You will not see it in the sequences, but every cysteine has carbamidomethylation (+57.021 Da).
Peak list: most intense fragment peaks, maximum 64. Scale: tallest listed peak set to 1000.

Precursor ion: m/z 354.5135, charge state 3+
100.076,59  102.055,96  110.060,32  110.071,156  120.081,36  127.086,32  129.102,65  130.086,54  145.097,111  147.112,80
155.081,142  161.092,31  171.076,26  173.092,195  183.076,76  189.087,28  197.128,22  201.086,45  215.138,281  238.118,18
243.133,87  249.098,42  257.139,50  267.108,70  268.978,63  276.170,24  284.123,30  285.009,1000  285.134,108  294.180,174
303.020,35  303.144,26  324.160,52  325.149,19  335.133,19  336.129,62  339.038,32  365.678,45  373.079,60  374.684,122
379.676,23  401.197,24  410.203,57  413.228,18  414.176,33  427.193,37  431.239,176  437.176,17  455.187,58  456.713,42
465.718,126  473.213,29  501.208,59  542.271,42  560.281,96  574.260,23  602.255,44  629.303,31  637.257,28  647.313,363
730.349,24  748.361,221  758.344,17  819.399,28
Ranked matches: {"LEATSEHFK": 0.99}
Mods: none
Formula: C47H72N12O16
Theoretical neutral mass: 1060.5189 Da
Precursor error: -0.2 ppm
Share of listed intensity explained: 67%
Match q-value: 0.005
Residues the ladder does not order: L1-E2
Fragment matches: [(102.055, "E immonium"), (110.071, "H immonium"), (120.081, "F immonium"), (129.102, "y1-18"), (130.086, "y1-17"), (145.097, "internal AT-28"), (147.112, "y1"), (155.081, "internal AT-18"), (161.092, "internal TS-28"), (171.076, "internal TS-18"), (173.092, "internal AT"), (183.076, "internal EA-18"), (189.087, "internal TS"), (201.086, "internal EA"), (215.138, "a2"), (243.133, "b2"), (249.098, "internal EH-18"), (257.139, "internal HF-28"), (267.108, "internal EH"), (276.170, "y2-18"), (285.134, "internal HF"), (294.180, "y2"), (324.160, "y5(2+)"), (365.678, "y6-18(2+)"), (374.684, "y6(2+)"), (401.197, "y7-18(2+)"), (410.203, "y7(2+)"), (413.228, "y3-18"), (414.176, "internal EHF"), (431.239, "y3"), (455.187, "internal TSEH"), (465.718, "y8-18(2+)"), (501.208, "internal SEHF"), (542.271, "y4-18"), (560.281, "y4"), (629.303, "y5-18"), (647.313, "y5"), (730.349, "y6-18"), (748.361, "y6"), (819.399, "y7")]

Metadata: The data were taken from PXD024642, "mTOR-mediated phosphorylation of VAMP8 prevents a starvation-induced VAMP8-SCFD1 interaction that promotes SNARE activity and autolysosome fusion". The specimen is from Homo sapiens. The study asks how mTORC1 regulates autophagosome-lysosome fusion through phosphorylation of the SNARE protein VAMP8. Tandem affinity purification of tagged VAMP8 from a stable human cell line followed by LC-MS/MS was used to identify VAMP8 interactors, leading to SCFD1. Only one run is deposited. Protease for the digest: trypsin. Instrument and fragmentation method: LTQ Orbitrap, HCD.